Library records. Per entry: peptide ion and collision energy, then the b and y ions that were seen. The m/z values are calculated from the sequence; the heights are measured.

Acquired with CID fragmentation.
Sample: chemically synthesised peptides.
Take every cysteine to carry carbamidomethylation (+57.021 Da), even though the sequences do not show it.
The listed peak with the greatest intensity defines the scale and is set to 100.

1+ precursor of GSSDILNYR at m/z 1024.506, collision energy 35
338.182 2 y2
565.309 2 y4
573.288 2 b6
678.393 100 y5
793.420 3 y6
880.452 2 y7

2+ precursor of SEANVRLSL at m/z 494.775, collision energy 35
217.082 50 b2
219.134 17 y2
288.119 15 b3
332.218 11 y3
385.711 3 b7²⁺
386.737 10 y7²⁺
402.162 11 b4
429.227 39 b8²⁺
451.259 3 y8²⁺
488.319 49 y4
501.230 6 b5
587.388 21 y5
657.331 19 b6
701.430 35 y6
770.416 26 b7
772.468 100 y7
857.448 20 b8

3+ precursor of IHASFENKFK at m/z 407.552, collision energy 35
147.113 3 y1
205.113 2 b4²⁺
251.150 44 b2
268.663 33 y4²⁺
294.181 7 y2
322.187 5 b3
333.184 1 y5²⁺
343.169 2 b6²⁺
409.219 1 b4
422.276 3 y3
450.235 14 y7²⁺
464.238 1 b8²⁺
485.753 100 y8²⁺
536.319 19 y4
537.772 10 b9²⁺
554.283 41 y9²⁺
556.288 9 b5
665.362 5 y5
685.330 11 b6
799.373 1 b7
812.430 3 y6
899.462 2 y7

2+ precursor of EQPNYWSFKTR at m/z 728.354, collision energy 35
258.108 7 b2
276.167 7 y2
404.262 7 y3
412.724 5 y6²⁺
469.204 23 b4
494.256 5 y7²⁺
551.330 8 y4
590.775 8 b9²⁺
599.804 100 y9²⁺
632.267 8 b5
638.362 15 y5
641.299 8 b10²⁺
663.833 12 y10²⁺
818.347 5 b6
824.441 18 y6
987.505 10 y7
1052.447 2 b8
1198.600 35 y9
1281.590 5 b10

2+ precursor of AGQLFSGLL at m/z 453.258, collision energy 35
129.066 2 b2
132.102 6 y1
245.186 6 y2
257.124 10 b3
302.207 10 y3
370.208 46 b4
389.239 81 y4
517.277 100 b5
536.308 65 y5
604.309 20 b6
649.392 7 y6
661.330 3 b7
774.414 33 b8